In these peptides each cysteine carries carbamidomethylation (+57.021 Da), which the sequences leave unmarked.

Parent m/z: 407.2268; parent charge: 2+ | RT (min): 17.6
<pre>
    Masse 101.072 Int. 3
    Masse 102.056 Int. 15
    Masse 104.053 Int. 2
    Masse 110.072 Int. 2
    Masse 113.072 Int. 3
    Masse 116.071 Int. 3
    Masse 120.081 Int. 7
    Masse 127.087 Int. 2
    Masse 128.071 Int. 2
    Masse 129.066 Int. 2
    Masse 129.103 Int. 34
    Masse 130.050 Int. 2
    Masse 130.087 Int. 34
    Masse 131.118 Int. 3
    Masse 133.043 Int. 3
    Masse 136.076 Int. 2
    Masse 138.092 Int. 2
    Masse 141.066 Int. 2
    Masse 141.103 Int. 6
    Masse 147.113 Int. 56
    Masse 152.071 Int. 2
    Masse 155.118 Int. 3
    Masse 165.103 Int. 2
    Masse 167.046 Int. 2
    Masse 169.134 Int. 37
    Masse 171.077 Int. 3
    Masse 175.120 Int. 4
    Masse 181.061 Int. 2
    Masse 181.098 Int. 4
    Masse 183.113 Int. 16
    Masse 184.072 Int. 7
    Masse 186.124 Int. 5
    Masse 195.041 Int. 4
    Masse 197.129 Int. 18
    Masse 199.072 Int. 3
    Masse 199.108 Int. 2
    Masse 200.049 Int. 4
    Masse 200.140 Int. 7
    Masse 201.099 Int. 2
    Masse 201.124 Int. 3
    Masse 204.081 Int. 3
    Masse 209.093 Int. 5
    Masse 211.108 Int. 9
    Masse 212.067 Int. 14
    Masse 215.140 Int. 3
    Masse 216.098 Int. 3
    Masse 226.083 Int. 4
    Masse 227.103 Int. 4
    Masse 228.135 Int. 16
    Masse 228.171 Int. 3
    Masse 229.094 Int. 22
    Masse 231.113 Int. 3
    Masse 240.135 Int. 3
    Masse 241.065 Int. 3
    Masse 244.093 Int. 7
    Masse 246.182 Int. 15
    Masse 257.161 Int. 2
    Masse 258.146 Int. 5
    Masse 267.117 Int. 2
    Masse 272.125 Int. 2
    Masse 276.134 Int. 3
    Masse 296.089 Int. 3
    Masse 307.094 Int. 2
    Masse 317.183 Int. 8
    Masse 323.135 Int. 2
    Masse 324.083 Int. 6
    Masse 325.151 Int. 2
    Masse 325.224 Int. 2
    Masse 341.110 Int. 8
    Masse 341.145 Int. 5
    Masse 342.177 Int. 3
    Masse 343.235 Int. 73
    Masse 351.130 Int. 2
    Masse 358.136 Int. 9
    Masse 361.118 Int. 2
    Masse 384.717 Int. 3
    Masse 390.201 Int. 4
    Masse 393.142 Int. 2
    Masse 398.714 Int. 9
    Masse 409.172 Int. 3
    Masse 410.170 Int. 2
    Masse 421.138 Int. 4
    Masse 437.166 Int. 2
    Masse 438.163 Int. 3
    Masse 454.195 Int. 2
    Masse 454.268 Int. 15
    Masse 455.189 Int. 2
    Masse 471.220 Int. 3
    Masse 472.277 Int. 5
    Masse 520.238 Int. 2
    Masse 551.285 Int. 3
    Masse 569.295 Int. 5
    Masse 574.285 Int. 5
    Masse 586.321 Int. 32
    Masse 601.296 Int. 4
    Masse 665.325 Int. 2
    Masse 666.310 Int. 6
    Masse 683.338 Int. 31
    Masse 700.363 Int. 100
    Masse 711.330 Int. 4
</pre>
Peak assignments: y1 (147.113); y2 (246.182); y3 (343.235); y4 (472.277); y5 (586.321); y6 (700.363); b2 (228.135); b3 (342.177); b4 (471.220); y1-H2O (129.103); y1-NH3 (130.087); y2-H2O (228.171); y3-H2O (325.224); y4-H2O (454.268); y5-NH3 (569.295); y6-NH3 (683.338); b2-NH3 (211.108); b3-NH3 (325.151); b4-NH3 (454.195); a2 (200.140); prec-NH3^2 (398.714); internal PV-CO (169.134); internal PV (197.129); internal EP-CO (199.108); internal NN-CO (201.099); internal EP-H2O (209.093); internal NE-CO (216.098); internal NE-H2O (226.083); internal EP (227.103); internal NN (229.094); internal NE (244.093); internal NEP-H2O (323.135); internal NEP (341.145); internal NNE (358.136); internal NNEP (455.189); immonium E (102.056)
Peptide matches: {"INNEPVK": "99%"}
Modified residues: none; Calculated monoisotopic mass: 812.4392 Da; Precursor mass error: -0.2 ppm; Cleavages seen: 6 of 6; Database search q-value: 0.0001; Protein: non-specific serine/threonine protein kinase (bma-unc-22, A0A0K0JSP5); Observed mass: 812.439 Da; Order taken from the database: none

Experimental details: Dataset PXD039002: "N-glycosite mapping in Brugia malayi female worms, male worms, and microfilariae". organism=Brugia malayi. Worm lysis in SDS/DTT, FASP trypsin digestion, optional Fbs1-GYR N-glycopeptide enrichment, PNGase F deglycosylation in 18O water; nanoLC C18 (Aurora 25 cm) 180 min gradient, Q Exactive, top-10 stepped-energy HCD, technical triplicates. Enzyme: trypsin. These spectra were measured on Q Exactive.